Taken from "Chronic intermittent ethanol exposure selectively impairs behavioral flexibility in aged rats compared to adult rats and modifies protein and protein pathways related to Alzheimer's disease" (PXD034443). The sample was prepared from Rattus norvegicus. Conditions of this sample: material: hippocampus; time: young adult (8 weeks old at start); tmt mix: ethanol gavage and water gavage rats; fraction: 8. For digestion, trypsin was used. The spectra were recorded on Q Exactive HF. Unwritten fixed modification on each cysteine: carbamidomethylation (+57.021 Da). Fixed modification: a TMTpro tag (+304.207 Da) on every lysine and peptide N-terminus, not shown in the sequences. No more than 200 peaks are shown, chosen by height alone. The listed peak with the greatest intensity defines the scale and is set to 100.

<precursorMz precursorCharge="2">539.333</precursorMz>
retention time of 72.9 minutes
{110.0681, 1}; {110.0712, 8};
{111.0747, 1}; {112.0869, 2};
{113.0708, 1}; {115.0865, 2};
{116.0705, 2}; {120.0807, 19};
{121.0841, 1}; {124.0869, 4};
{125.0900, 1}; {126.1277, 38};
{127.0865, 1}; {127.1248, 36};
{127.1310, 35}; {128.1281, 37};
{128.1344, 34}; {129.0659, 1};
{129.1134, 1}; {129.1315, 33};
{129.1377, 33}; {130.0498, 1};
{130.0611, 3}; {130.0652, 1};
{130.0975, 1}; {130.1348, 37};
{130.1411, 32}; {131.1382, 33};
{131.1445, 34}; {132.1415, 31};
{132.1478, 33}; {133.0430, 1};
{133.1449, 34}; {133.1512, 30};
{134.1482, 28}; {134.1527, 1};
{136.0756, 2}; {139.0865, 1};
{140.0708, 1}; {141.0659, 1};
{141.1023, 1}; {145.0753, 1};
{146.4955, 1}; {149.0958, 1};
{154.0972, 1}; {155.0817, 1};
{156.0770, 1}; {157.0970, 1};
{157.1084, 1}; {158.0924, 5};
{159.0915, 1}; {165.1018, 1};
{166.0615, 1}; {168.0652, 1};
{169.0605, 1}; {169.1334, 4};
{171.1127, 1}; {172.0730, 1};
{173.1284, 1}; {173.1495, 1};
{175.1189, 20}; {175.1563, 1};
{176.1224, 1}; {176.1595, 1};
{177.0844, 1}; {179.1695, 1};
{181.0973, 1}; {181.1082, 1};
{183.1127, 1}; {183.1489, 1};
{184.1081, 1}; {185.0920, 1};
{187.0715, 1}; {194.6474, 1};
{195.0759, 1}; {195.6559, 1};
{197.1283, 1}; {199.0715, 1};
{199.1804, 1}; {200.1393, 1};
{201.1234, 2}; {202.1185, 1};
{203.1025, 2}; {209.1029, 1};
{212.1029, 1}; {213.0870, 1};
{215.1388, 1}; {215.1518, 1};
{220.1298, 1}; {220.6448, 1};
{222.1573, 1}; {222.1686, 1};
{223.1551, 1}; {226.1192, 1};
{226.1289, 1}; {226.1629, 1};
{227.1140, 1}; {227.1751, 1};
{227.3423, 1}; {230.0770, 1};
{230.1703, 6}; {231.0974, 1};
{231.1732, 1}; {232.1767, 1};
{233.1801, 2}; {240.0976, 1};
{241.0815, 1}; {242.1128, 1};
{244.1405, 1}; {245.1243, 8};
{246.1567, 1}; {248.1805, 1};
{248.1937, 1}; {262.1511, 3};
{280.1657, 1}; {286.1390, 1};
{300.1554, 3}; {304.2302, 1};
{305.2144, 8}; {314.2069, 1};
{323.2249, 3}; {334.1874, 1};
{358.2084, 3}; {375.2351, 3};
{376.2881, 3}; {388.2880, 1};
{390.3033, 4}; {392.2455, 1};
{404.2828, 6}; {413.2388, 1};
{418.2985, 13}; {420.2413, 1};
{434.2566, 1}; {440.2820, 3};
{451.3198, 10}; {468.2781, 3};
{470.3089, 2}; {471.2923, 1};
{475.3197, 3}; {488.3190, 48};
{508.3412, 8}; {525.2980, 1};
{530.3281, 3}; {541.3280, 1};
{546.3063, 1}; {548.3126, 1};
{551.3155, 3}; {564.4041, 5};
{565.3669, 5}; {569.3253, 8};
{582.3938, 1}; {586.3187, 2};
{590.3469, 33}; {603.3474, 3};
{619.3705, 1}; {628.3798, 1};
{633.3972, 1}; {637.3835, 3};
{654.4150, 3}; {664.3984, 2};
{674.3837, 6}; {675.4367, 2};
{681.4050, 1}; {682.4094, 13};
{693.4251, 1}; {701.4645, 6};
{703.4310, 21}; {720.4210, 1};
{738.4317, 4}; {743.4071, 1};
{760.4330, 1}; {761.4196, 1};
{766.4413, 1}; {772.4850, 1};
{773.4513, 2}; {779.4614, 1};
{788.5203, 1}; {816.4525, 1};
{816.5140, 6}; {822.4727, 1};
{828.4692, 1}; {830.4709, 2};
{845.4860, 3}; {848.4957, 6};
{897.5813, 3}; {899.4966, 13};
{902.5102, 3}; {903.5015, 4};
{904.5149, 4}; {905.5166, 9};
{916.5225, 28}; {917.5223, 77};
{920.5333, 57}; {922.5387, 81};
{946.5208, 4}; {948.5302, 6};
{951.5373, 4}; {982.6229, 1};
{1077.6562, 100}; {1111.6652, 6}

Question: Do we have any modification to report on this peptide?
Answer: The answer is no.

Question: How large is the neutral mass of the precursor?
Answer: 1076.651 Da [(m/z − 1.00728) × 2].

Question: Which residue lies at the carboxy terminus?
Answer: Residue: arginine (R).

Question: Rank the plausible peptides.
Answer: VADLLSR
Probability correct: 99%

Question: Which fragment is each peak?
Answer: 175.12 [y1] | 262.15 [y2] | 375.24 [y3] | 488.32 [y4] | 603.35 [y5] | 674.38 [y6] | 404.28 [b1] | 475.32 [b2] | 590.35 [b3] | 703.43 [b4] | 816.51 [b5] | 157.11 [y1-H2O] | 158.09 [y1-NH3] | 244.14 [y2-H2O] | 245.12 [y2-NH3] | 358.21 [y3-NH3] | 470.31 [y4-H2O] | 471.29 [y4-NH3] | 586.32 [y5-NH3] | 376.29 [a1] | 675.44 [a4] | 788.52 [a5] | 530.33 [p-H2O^2] | 1077.66 [p] | 300.16 [ADL internal] | 314.21 [LLS internal] | 413.24 [ADLL internal] | 112.09 [Imm-R-NH3] | 129.11 [Imm-R] | 305.21 [whole tag] | 126.13 [reporter] | 127.12 [reporter] | 127.13 [reporter] | 128.13 [reporter] | 128.13 [reporter] | 129.13 [reporter] | 129.14 [reporter] | 130.13 [reporter] | 130.14 [reporter] | 131.14 [reporter] | 131.14 [reporter] | 132.14 [reporter] | 132.15 [reporter] | 133.14 [reporter] | 133.15 [reporter] | 134.15 [reporter] | 134.15 [reporter] | 176.12 [y1 13C]
Likely co-fragmented peptide: LFQEDNGM[Oxidation]PVHLK/4 at m/z 538.80, with 451.32 [y1] | 564.40 [y2] | 565.37 [b2] | 693.43 [b3] | 701.46 [y3] | 822.47 [b4] | 897.58 [y5]